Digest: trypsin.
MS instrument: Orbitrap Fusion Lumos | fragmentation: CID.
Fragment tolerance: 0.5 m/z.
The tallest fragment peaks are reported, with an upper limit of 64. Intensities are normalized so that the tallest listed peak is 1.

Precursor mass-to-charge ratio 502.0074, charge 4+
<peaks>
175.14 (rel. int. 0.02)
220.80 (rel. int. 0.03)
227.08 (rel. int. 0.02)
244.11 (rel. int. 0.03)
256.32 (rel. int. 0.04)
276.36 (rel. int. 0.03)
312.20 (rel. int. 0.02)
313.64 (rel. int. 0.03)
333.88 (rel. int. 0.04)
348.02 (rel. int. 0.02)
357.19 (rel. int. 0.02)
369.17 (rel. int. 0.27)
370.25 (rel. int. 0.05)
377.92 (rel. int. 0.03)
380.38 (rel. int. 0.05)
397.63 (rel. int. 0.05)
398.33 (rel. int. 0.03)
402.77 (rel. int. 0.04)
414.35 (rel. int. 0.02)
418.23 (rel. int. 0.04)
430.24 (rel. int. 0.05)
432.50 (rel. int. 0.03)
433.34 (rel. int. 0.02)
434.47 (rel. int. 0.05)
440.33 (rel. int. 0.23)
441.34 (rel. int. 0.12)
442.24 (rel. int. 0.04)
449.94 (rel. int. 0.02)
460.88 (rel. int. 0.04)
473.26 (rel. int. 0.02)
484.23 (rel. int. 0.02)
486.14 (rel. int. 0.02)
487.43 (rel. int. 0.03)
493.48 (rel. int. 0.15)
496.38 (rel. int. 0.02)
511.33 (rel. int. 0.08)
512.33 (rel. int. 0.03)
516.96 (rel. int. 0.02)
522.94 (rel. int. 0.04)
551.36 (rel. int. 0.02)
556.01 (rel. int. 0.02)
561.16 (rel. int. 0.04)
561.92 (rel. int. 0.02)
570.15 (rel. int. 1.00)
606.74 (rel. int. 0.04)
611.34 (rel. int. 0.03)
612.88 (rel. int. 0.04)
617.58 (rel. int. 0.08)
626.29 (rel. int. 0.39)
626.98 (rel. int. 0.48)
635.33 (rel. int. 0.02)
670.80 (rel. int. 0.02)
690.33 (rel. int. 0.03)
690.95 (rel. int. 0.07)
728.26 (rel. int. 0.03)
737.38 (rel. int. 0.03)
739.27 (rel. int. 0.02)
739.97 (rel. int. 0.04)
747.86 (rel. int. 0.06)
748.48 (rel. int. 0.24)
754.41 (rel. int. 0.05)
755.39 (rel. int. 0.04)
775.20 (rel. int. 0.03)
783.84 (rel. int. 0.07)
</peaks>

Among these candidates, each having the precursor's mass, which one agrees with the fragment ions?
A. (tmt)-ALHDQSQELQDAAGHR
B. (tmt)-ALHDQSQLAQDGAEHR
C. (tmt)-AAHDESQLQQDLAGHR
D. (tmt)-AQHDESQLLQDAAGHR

A - (tmt)-ALHDQSQELQDAAGHR.

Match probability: 99%
Assigned peaks: b8++ at 570.15, y6 at 626.29, y3 at 369.17, y4 at 440.33, y5-H2O at 493.48, y5 at 511.33, y7 at 754.41, y3 13C at 370.25, y5 13C at 512.33, b3 at 551.36